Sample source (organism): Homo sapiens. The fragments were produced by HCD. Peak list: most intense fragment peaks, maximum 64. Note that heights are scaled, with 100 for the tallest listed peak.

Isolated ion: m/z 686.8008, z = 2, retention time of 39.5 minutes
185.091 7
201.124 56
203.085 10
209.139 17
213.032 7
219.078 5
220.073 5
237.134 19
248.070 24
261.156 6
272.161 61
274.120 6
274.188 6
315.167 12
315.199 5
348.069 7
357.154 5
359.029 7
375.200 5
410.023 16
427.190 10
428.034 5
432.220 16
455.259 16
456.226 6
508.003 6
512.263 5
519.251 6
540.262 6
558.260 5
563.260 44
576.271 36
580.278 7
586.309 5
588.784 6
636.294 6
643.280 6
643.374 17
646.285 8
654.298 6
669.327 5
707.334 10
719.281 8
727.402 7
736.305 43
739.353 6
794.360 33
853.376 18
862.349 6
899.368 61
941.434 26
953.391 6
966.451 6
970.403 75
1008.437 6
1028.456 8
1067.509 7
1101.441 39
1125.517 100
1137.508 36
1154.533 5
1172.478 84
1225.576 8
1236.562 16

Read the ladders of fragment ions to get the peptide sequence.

Taking the precursor at m/z 686.8008 with its charge of 2+, we get a neutral mass of 1371.587 Da.

y series, C-terminal end first, starting from the mass of water plus a proton (19.018):
y2 261.156: +242.138 = a mass that would fit E + L/I, or K + N
y3 375.200: +114.044 = N
y4 432.220: +57.020 = G
y5 519.251: +87.031 = S
y6 576.271: +57.020 = G
y7 736.305: +160.034 = C(+57.02)
y8 899.368: +163.063 = Y
y9 970.403: +71.035 = A
y10 1101.441: +131.038 = M
y11 1172.478: +71.037 = A
Mass difference, last y ion to MH+: 200.12 = a mass that would fit L/I + S, or T + V

b ladder, read from the N-terminal end, beginning with a proton (1.007):
b2 201.124: +200.117 = a mass that would fit L/I + S, or T + V
b3 272.161: +71.037 = A

Combined: {200.117}AMAYC[Carbamidomethyl]GSGN{242.138}. These steps give only the mass of each gap.

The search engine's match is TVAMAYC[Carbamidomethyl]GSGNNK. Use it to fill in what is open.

200.117 = TV (calculated 200.116)
242.138 = NK (calculated 242.138)
The whole peptide comes to 1371.591 Da, against 1371.587 measured.

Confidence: 99%
Assigned peaks: 1172.478 (y11), 970.403 (y9), 899.368 (y8), 272.161 (b3), 201.124 (b2), 736.305 (y7), 1101.441 (y10), 576.271 (y6), 432.220 (y4), 203.085 (int. AM), 719.281 (y7-NH3), 519.251 (y5), 456.226 (b5-H2O), 274.120 (int. AMA), 261.156 (y2), 558.260 (y6-H2O), 375.200 (y3)